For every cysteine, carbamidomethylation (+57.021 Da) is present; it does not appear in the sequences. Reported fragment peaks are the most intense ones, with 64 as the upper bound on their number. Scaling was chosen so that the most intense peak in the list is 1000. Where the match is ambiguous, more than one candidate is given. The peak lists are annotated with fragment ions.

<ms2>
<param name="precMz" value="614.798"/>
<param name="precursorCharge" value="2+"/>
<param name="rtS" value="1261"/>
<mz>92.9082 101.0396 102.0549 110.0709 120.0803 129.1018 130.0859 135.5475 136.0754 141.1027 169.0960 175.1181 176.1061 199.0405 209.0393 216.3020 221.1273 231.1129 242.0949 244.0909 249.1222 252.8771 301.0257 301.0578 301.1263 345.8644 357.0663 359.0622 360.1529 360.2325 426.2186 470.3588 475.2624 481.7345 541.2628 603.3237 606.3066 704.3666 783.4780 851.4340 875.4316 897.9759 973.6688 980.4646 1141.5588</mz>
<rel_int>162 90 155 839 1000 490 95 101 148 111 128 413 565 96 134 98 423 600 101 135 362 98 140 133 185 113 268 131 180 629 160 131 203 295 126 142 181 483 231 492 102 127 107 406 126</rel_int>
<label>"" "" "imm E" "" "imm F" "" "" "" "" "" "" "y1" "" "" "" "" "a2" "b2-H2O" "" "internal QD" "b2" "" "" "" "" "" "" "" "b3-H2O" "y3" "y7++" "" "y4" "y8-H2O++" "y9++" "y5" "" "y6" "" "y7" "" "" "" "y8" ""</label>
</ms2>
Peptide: FTEFTQDGKR - 99%
Matched intensity: 54%; Backbone bonds with an ion: 8 of 9; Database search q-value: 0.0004; Measured neutral mass: 1227.581 Da; Order not fixed by the main ion series: G8-K9

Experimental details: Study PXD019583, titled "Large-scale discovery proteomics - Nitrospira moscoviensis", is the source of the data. The material is from Nitrospira moscoviensis. Recorded for this sample: run type: fraction series; strain: M-1; genome: NZ_CP011801.1; material: cells; medium: NOB mineral salts medium with nitrite; setting: membrane bioreactor, steady state; extract: soluble protein fraction, high pH reversed-phase fractionated; fraction: high pH fraction 3. Protein cleavage by trypsin. Measured on Q Exactive.